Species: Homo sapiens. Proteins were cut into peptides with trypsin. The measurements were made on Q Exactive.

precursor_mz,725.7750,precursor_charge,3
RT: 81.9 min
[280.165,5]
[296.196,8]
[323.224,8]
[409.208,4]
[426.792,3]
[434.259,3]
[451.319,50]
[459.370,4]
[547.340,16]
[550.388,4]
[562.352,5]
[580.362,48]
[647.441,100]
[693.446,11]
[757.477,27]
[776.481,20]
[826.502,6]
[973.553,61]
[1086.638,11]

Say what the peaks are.
b1 at 434.259; y1 at 451.319; b2 at 547.340; y2 at 550.388; y3 at 647.441; b4 at 757.477; y4 at 776.481; b5-H2O at 826.502; b6 at 973.553; b7 at 1086.638

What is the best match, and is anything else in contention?
* [TMTpro]-EIPLSEILSLEPVK[TMTpro] (confident, 99%)

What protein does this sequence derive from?
Serine/threonine-protein kinase D1 (PRKD1, Q15139), residues 465 to 478.